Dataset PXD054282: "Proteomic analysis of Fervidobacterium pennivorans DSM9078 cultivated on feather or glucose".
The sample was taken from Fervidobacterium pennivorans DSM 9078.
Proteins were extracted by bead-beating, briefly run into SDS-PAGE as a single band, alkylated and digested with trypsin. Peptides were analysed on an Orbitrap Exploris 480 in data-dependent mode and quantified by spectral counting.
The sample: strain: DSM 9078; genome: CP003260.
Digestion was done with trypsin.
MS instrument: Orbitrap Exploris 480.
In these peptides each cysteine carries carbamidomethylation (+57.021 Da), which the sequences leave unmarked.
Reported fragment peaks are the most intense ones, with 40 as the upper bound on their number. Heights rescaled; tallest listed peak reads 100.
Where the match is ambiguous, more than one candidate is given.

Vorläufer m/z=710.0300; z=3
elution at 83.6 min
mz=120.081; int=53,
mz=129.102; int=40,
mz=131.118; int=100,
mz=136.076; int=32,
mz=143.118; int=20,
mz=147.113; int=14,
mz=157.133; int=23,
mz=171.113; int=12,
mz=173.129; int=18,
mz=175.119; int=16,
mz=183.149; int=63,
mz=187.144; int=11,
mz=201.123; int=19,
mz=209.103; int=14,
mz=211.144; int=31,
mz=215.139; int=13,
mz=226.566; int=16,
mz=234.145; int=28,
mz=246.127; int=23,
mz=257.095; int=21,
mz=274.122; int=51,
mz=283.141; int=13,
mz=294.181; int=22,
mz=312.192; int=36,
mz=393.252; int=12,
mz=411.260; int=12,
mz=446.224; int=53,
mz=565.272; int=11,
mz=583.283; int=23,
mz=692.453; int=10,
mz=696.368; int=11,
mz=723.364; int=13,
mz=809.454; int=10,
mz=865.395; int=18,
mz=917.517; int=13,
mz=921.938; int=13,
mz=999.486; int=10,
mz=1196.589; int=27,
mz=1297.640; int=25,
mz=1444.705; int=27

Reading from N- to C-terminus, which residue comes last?
Lysine, i.e. K.

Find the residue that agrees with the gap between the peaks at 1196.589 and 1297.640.
Delta = 101.051; match: threonine (T) (residue mass 101.048).

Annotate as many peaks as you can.
Imm-F 120.08; y4 446.22; b2 274.12; y1-H2O 129.10; int PIT 312.19; y2 234.15; y13 1444.71; y11 1196.59; y12 1297.64; a2 246.13; y5 583.28; int PIT-H2O 294.18; y1 147.11; y5-H2O^2 283.14; int PITV 411.26; y6 696.37; y5-H2O 565.27; y18-NH3^2 999.49; y7 809.45

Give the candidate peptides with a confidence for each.
LCPITVFTGTNDLLHPDSK - 0.99

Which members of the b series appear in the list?
b2.

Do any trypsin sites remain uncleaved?
None.